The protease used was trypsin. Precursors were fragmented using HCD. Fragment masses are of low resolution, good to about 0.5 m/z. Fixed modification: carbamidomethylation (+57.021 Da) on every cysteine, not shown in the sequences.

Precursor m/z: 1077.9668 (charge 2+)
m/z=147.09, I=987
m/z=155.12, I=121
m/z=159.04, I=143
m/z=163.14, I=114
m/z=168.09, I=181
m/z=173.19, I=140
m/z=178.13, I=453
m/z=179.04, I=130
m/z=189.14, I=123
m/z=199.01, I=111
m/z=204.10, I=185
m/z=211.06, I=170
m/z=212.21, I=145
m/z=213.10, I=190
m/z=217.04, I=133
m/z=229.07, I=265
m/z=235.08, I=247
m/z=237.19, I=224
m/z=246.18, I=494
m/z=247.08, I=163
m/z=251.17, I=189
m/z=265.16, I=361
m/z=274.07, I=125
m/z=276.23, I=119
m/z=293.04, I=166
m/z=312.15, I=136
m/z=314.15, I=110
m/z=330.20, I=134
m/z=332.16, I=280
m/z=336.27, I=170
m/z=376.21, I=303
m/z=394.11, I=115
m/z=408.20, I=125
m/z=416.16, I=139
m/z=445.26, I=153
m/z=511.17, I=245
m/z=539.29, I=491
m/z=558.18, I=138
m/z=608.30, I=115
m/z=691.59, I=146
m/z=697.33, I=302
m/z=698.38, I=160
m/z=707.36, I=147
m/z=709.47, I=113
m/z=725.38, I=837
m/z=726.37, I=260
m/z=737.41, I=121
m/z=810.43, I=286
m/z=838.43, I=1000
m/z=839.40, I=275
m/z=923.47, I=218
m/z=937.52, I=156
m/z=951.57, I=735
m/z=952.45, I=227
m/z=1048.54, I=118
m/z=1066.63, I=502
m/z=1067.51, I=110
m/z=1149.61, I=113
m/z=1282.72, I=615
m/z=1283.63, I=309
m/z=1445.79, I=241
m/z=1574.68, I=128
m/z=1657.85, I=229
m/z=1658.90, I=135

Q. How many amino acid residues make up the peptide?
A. The peptide is 18 residues long.

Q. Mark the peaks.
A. {"147.09": "y1", "246.18": "y2", "539.29": "b5", "725.38": "b6", "838.43": "b7", "951.57": "b8", "1066.63": "b9", "1282.72": "b11", "1445.79": "b12", "1574.68": "b13", "155.12": "b2-NH3", "707.36": "b6-H2O", "1048.54": "b9-H2O", "1149.61": "b10-H2O", "1657.85": "b14-H2O", "511.17": "a5", "697.33": "a6", "810.43": "a7", "923.47": "a8", "159.04": "immonium W", "726.37": "b6 M+1", "839.40": "b7 M+1", "952.45": "b8 M+1", "1067.51": "b9 M+1", "1283.63": "b11 M+1", "1658.90": "b14-H2O M+1"}

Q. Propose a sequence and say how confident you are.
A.
  GNDDHWIIDTDYETYAVQ, 0.99